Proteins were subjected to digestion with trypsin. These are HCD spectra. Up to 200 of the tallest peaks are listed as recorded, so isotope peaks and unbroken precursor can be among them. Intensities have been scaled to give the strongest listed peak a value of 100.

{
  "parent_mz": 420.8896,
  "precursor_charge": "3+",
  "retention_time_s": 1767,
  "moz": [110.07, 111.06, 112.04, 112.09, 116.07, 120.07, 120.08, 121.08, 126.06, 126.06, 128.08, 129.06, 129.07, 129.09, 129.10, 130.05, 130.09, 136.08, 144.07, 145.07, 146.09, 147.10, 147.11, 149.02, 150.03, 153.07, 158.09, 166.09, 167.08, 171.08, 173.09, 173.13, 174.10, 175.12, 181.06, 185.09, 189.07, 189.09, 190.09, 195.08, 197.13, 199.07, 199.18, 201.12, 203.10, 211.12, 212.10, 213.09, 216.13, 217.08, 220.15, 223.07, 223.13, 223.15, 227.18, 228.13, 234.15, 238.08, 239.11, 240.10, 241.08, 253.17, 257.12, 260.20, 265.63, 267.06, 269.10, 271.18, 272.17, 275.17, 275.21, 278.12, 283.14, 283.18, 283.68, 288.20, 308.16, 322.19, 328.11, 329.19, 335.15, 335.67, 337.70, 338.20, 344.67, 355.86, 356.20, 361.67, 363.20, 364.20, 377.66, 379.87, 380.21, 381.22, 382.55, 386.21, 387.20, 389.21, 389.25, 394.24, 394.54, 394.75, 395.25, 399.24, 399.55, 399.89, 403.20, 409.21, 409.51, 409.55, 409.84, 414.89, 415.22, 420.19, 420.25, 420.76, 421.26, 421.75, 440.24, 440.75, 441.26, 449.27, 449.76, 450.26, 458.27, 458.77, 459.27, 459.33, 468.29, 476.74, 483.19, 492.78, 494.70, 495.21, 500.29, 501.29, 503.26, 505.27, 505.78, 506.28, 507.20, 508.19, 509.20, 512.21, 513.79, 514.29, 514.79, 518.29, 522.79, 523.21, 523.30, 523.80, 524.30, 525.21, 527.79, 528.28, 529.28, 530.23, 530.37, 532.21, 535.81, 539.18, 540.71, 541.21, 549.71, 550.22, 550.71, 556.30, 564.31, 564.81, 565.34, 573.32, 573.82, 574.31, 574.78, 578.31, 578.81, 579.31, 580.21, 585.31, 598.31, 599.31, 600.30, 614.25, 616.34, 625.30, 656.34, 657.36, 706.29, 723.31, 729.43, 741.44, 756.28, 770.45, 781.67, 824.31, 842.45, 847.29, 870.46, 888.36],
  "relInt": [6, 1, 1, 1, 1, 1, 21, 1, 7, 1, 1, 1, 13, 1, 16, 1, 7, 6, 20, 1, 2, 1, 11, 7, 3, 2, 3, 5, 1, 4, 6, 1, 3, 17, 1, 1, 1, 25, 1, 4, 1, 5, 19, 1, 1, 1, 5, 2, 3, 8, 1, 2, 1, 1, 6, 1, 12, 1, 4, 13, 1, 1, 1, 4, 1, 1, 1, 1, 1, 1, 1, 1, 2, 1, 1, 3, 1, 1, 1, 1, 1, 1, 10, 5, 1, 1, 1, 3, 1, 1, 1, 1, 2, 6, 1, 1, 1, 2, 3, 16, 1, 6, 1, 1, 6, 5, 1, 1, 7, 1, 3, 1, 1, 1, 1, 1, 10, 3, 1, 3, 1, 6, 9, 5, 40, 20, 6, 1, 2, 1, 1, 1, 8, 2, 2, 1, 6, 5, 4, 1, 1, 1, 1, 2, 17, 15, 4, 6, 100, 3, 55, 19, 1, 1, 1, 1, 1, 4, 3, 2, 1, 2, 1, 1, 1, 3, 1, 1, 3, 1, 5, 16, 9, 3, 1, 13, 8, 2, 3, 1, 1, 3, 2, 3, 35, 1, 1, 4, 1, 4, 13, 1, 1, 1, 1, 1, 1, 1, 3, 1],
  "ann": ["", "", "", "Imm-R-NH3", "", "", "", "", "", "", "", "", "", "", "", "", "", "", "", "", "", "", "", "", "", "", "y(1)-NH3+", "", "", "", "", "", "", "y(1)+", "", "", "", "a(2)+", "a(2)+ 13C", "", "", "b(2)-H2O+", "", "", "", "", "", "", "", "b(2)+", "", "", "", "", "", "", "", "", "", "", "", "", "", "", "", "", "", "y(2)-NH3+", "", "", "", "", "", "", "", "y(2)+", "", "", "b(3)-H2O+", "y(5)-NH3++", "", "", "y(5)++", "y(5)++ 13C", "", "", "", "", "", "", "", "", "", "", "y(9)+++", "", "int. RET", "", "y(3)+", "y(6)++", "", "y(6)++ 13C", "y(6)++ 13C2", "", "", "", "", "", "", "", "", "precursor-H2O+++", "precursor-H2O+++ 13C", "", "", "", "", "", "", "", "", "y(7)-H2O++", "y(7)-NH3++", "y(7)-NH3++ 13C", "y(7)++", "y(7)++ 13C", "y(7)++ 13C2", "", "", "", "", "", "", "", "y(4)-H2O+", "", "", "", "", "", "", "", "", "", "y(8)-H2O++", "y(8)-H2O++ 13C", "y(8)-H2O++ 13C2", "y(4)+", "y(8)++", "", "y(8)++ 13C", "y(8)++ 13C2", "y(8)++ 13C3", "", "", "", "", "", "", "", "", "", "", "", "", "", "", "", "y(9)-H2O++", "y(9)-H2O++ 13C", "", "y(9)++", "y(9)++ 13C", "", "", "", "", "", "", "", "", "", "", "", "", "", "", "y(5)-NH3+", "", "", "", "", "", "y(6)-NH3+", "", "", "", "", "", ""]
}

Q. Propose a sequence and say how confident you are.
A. {"DTEQIRETLR": "firm"}